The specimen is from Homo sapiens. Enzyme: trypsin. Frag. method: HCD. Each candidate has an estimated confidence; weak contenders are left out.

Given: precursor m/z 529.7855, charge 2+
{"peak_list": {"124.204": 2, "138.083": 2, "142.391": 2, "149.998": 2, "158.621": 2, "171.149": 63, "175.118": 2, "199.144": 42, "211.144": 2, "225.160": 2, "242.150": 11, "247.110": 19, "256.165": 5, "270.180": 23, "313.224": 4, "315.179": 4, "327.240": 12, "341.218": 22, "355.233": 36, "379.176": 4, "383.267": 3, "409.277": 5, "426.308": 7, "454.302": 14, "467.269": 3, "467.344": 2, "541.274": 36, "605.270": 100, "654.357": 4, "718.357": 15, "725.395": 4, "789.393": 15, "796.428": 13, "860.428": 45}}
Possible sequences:
#1 VVAALPEGM[Oxidation]R 0.99
Mods: oxidation on M9
Formula: C45H79N13O14S
Calculated mass: 1057.5590 Da
Matched intensity: 89%
Protein's organism: Homo sapiens
Precursor neutral mass: 1057.556 Da
Order not shown by the fragments: P6-E7, G8-M9
Fragment annotation:
* 175.118 = y1+
* 379.176 = y3+
* 605.270 = y5+
* 718.357 = y6+
* 789.393 = y7+
* 860.428 = y8+
* 199.144 = b2+
* 270.180 = b3+
* 341.218 = b4+
* 454.302 = b5+
* 315.179 = y3-CH4SO+
* 541.274 = y5-CH4SO+
* 654.357 = y6-CH4SO+
* 725.395 = y7-CH4SO+
* 796.428 = y8-CH4SO+
* 171.149 = a2+
* 313.224 = a4+
* 426.308 = a5+
* 211.144 = int. LP
* 242.150 = int. VAA
* 256.165 = int. AAL
* 355.233 = int. VAAL